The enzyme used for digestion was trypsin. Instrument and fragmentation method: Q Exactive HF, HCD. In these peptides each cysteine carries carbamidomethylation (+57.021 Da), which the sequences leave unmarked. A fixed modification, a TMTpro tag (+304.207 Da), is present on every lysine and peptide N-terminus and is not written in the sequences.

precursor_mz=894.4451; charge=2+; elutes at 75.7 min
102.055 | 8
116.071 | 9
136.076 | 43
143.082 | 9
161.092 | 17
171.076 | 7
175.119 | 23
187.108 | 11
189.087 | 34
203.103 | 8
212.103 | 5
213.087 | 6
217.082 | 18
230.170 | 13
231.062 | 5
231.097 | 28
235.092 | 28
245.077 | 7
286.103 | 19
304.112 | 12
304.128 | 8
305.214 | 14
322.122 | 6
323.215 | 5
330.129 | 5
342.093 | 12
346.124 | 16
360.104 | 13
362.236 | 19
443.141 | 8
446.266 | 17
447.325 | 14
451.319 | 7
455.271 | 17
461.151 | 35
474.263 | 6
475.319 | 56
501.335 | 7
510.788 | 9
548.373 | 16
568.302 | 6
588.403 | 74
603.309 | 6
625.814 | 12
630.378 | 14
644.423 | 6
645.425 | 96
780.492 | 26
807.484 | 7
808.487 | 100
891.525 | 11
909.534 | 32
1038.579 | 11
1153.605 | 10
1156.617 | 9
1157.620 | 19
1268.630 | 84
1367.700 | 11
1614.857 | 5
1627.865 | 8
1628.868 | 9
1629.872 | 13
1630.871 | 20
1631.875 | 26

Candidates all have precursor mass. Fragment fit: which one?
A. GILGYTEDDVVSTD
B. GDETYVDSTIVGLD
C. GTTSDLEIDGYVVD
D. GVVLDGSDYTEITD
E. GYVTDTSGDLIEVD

A
Counting the matched b and y ions gives 12 for A, 1 for B, 1 for C, 2 for D and 1 for E.

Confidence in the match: 99%
Fragment matches: 808.487 [b5]; 645.425 [b4]; 1268.630 [b9]; 588.403 [b3]; 475.319 [b2]; 136.076 [immonium Y]; 461.151 [internal TEDD]; 189.087 [internal ST]; 909.534 [b6]; 235.092 [y2]; 231.097 [internal TE]; 780.492 [a5]; 362.236 [b1]; 217.082 [y2-H2O]; 161.092 [internal ST-CO]; 346.124 [internal TED]; 447.325 [a2]; 305.214 [intact tag]; 360.104 [internal EDD]; 304.112 [y3-H2O]; 342.093 [internal EDD-H2O]; 1367.700 [b10]; 891.525 [b6-H2O]; 1038.579 [b7]; 187.108 [internal VS]; 1153.605 [b8]; 102.055 [immonium E]; 203.103 [internal TE-CO]; 171.076 [internal ST-H2O]; 245.077 [internal ED]; 213.087 [internal TE-H2O]; 322.122 [y3]; 231.062 [internal DD]; 330.129 [internal DDV]